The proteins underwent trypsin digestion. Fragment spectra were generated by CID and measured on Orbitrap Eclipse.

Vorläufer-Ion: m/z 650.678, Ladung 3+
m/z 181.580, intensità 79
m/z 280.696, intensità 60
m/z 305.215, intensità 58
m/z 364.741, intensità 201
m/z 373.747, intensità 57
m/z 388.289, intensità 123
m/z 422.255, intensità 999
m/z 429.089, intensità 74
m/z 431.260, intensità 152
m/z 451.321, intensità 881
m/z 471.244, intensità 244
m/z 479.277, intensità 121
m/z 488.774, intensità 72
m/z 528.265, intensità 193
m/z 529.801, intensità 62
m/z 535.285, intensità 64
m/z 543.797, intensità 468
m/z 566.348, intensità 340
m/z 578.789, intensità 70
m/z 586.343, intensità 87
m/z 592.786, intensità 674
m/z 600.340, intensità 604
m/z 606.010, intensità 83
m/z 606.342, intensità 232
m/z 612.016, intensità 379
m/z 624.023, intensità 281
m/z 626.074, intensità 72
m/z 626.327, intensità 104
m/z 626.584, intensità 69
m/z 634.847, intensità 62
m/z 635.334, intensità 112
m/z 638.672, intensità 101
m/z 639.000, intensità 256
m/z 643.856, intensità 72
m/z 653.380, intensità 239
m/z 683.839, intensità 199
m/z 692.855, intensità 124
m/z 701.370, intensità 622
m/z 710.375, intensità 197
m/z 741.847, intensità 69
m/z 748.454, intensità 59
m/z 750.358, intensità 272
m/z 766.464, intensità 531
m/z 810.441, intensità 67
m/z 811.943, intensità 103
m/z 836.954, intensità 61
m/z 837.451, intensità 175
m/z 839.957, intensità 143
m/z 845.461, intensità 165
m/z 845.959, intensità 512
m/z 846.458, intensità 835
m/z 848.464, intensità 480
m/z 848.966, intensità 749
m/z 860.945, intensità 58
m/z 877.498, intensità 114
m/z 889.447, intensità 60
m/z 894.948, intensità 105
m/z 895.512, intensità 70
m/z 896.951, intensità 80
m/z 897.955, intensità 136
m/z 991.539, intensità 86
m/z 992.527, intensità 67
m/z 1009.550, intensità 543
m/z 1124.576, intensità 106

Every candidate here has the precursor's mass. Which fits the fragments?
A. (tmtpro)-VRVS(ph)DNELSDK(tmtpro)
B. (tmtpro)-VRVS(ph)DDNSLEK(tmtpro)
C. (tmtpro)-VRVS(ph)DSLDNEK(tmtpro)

Candidate A, (tmtpro)-VRVS(ph)DNELSDK(tmtpro).

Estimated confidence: very high, 99%
Identified fragments: {"451.32": "y1+", "566.35": "y2+", "653.38": "y3+", "766.46": "y4+", "895.51": "y5+", "1009.55": "y6+", "1124.58": "y7+", "280.70": "b2++", "471.24": "b5++", "528.27": "b6++", "592.79": "b7++", "750.36": "b10++", "748.45": "y4-H2O+", "877.50": "y5-H2O+", "991.54": "y6-H2O+", "992.53": "y6-NH3+", "364.74": "b4-H3PO4++", "422.26": "b5-H3PO4++", "479.28": "b6-H3PO4++", "543.80": "b7-H3PO4++", "600.34": "b8-H3PO4++", "643.86": "b9-H3PO4++", "683.84": "b9-H2O++", "701.37": "b10-H3PO4++", "741.85": "b10-NH3++", "305.22": "whole tag"}